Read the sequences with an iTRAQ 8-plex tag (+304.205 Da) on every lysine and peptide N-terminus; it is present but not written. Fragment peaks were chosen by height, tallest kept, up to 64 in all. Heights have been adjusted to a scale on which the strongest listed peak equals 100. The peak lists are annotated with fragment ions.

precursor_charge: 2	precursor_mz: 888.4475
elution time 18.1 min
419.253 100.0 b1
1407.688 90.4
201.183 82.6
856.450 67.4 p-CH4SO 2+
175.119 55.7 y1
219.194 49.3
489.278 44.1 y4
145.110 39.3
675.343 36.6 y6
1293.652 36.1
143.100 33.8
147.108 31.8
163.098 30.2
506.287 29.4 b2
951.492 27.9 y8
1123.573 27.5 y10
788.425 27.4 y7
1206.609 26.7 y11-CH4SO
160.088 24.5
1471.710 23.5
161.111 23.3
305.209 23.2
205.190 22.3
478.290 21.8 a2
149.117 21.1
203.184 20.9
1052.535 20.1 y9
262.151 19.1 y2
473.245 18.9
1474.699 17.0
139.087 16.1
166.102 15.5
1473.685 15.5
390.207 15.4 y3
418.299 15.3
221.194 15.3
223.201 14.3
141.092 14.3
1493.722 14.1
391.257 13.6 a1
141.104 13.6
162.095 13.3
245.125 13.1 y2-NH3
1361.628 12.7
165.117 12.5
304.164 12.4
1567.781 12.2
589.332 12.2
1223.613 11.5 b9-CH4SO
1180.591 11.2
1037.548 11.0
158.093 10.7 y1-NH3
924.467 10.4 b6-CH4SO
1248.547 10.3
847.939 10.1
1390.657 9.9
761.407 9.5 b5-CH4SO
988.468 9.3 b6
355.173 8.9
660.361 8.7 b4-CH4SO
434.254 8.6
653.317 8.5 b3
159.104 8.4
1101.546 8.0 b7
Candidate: NSM(ox)ATYLGEVQSR (99%)
Mods: oxidation on M3; Theoretical neutral mass: 1774.8827 Da; Share of listed intensity explained: 42%; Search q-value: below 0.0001; Source protein: Apolipoprotein Eb (A0A3Q1F5C2); Protein positions: 158-170; Organism: Acanthochromis polyacanthus; Neutral mass: 1774.880 Da

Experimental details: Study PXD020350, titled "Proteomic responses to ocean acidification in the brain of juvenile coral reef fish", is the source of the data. organism=Acanthochromis polyacanthus. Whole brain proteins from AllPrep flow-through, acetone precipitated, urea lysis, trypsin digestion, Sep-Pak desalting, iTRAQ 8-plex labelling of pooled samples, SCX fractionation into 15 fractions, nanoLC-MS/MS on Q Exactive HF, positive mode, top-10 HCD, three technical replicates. Sample conditions: material: whole brain; time: juvenile, 5 weeks old; extract: protein, tryptic peptides, SCX fractionated; mixed channels: control and elevated CO2 (short-term, long-term, inter-generational) for sensitive and tolerant parental phenotypes. The proteins had been digested by trypsin. Instrument of acquisition: Q Exactive HF.